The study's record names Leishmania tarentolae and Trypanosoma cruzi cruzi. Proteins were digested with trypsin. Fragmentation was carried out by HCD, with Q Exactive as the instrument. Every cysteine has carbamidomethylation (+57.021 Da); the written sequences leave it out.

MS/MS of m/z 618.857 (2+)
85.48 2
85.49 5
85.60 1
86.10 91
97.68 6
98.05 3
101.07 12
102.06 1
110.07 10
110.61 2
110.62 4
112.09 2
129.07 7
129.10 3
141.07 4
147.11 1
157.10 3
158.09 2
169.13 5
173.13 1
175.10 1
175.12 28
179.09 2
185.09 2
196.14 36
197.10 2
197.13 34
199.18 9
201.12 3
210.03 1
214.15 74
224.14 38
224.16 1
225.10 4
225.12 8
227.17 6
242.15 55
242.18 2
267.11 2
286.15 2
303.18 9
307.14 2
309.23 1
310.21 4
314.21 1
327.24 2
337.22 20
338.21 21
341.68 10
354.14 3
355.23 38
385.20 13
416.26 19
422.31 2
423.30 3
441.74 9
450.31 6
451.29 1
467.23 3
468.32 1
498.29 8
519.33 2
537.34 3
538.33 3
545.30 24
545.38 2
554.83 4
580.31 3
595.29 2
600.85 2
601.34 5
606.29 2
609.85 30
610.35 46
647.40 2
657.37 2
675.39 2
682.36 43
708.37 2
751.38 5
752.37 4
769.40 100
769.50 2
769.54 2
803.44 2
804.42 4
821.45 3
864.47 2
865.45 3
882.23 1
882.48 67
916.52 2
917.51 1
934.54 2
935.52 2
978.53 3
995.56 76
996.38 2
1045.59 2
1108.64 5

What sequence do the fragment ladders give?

The precursor sits at m/z 618.857 with charge 2+, so the neutral mass is 1235.699 Da.

y ions: C-terminus first, starting mass water plus a proton (19.018):
y1 175.12: +156.10 = R
y2 303.18: +128.06 = Q
y3 416.26: +113.08 = L/I
y4 545.30: +129.04 = E
y5 682.36: +137.06 = H
y6 769.40: +87.04 = S
y7 882.48: +113.08 = L/I
y8 995.56: +113.08 = L/I
y9 1108.64: +113.08 = L/I
What is left from the last y ion to MH+: 128.07 = Q

With a proton (1.007) as the starting point, the b ladder from the N-terminus reads:
b2 242.15: +241.14 = a gap, perhaps L/I + Q
b3 355.23: +113.08 = L/I
b4 468.32: +113.09 = L/I
b? 821.45: +353.13 = an unread stretch
b? 934.54: +113.09 = L/I
How far from the last b ion to MH+ minus water? 284.16 = a gap, perhaps Q + R

The peptide comes out as QLLLSHELQR, calculated mass 1235.699 Da. The masses do not tell L from I, so that choice is not read from the ladders.

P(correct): 0.99
Annotated peaks:
* 86.10 = imm. L/I
* 101.07 = a1
* 102.06 = imm. E
* 110.07 = imm. H
* 112.09 = imm. R-17
* 158.09 = y1-17
* 173.13 = internal LS-28
* 175.12 = y1
* 197.10 = internal SH-28
* 199.18 = internal LL-28
* 201.12 = internal LS
* 214.15 = a2
* 224.14 = b2-18
* 225.10 = internal SH
* 225.12 = b2-17
* 227.17 = internal LL
* 242.15 = b2
* 267.11 = internal HE
* 286.15 = y2-17
* 303.18 = y2
* 314.21 = internal LLS
* 327.24 = a3
* 337.22 = b3-18
* 338.21 = b3-17
* 341.68 = y5^2
* 354.14 = internal SHE
* 355.23 = b3
* 385.20 = y6^2
* 416.26 = y3
* 441.74 = y7^2
* 450.31 = b4-18
* 451.29 = b4-17
* 467.23 = internal LSHE
* 468.32 = b4
* 498.29 = y8^2
* 537.34 = b5-18
* 538.33 = b5-17
* 545.30 = y4
* 554.83 = y9^2
* 609.85 = precursor-18^2
* 610.35 = precursor-17^2
* 675.39 = b6-17
* 682.36 = y5
* 751.38 = y6-18
* 752.37 = y6-17
* 769.40 = y6
* 803.44 = b7-18
* 804.42 = b7-17
* 821.45 = b7
* 864.47 = y7-18
* 865.45 = y7-17
* 882.48 = y7
* 916.52 = b8-18
* 917.51 = b8-17
* 934.54 = b8
* 978.53 = y8-17
* 995.56 = y8
* 1108.64 = y9